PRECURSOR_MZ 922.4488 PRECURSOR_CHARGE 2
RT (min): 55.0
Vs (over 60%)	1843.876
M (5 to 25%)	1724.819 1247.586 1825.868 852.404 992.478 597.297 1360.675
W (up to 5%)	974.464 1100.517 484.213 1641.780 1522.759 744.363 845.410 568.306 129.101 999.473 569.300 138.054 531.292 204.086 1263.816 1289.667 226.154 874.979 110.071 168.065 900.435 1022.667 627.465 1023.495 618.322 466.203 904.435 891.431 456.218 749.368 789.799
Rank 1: TTGSHIFTFPKASFSDT
Match probability: 99%
Formula: C84H122N20O27 | Explained intensity: 85% | Backbone bonds with an ion: 9 of 16 | Protein match: E3 ubiquitin-protein ligase TRIM38 (TRIM38, Q58DK8) | Precursor neutral mass: 1842.883 Da | Stretches of unproven order: G3-S4, P10-F14, S15-D16
Peak identities:
precursor 1843.876
b16 1724.819
y11 1247.586
y8 852.404
b9 992.478
b6 597.297
y12 1360.675
b9-H2O 974.464
y10 1100.517
b5 484.213
y15 1641.780
b14 1522.759
b7 744.363
b8 845.410
y9 999.473
a6 569.300
int. PKASF 531.292
imm. H 110.071
int. PKASFS 618.322
b5-H2O 466.203
a5 456.218
y13(2+) 749.368

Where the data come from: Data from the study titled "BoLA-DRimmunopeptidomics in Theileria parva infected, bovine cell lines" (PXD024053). Taxonomy: Bos taurus. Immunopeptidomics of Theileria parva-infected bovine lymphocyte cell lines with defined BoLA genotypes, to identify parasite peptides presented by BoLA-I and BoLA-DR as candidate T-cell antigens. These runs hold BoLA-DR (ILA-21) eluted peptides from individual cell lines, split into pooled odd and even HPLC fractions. The workflow contained no protease digestion step.